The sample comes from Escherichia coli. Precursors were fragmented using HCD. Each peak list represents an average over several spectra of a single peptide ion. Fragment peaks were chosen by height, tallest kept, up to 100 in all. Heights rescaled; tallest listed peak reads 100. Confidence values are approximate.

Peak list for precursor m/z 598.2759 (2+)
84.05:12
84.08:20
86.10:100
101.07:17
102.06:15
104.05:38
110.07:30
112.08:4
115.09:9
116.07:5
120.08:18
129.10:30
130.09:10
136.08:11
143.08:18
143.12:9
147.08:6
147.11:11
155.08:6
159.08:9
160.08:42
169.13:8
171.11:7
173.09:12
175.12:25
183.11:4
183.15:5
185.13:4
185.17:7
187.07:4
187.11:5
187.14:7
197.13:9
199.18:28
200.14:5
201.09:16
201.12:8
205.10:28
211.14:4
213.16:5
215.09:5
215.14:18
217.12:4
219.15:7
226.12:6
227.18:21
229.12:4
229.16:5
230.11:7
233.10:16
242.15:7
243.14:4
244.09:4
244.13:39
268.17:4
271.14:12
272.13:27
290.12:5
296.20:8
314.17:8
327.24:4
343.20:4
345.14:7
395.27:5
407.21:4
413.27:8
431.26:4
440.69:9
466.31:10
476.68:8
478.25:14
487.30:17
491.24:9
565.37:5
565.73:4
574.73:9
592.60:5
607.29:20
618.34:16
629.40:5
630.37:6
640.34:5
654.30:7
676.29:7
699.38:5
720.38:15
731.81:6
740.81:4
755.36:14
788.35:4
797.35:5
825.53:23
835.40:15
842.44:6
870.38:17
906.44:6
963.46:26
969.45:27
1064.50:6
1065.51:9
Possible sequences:
1. MTGADIEAMTR 99%
PTMs: none
Elemental formula: C47H82N14O18S2
Calculated monoisotopic mass: 1194.5373 Da
Bonds covered: 9 of 10
Protein: Large ribosomal subunit protein uL11 (rplK, P0A7J7)
Fragment assignments: imm. E-18 84.05 | imm. L/I 86.10 | imm. E 102.06 | imm. M 104.05 | y1 175.12 | a2 205.10 | b2-18 215.09 | int(TGA) 230.11 | b2 233.10 | int(GAD) 244.09 | b3 290.12 | int(IEA) 314.17 | int(TGAD) 345.14 | y3 407.21 | y4 478.25 | y5 607.29 | y6 720.38 | y7 835.40 | y8 906.44 | y9 963.46 | y10 1064.50